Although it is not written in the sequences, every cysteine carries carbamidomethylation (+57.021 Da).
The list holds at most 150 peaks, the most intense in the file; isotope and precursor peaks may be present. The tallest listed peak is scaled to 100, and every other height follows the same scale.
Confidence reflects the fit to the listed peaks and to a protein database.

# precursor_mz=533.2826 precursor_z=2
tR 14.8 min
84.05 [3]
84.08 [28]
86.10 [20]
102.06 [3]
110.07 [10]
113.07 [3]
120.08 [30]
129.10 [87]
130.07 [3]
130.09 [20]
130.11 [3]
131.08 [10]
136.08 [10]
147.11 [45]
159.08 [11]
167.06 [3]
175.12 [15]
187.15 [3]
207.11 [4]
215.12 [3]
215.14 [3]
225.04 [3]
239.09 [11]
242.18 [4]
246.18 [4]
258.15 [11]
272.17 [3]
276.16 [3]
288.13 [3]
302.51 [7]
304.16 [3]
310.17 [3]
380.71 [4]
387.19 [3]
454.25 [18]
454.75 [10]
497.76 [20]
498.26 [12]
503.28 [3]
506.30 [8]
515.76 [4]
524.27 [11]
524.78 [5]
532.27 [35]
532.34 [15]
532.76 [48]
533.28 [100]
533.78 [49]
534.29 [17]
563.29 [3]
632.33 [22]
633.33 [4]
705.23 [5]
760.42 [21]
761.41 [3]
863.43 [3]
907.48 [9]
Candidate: ASFKEVQEK
Chance of being right: 99%
Cleavages seen: 7 of 8; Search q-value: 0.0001; Observed mass: 1064.551 Da
Ion assignments: immonium E-H2O at 84.05 | immonium K-NH3 at 84.08 | immonium E at 102.06 | immonium F at 120.08 | y1-H2O at 129.10 | y1-NH3 at 130.09 | y1-H2O M+1 at 130.11 | a2 at 131.08 | y1 at 147.11 | b2 at 159.08 | y2-H2O at 258.15 | y2 at 276.16 | b3-H2O at 288.13 | y6^2 at 380.71 | y3-NH3 at 387.19 | y7^2 at 454.25 | y7^2 M+1 at 454.75 | y8^2 at 497.76 | y8^2 M+1 at 498.26 | y4 at 503.28 | b5 at 563.29 | y5 at 632.33 | y5 M+1 at 633.33 | y6 at 760.42 | y7 at 907.48

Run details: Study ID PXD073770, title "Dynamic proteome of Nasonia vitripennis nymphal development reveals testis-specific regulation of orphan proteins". Source organism: Nasonia vitripennis. The peptides come from proteins digested with trypsin. MS/MS acquired on Q Exactive HF.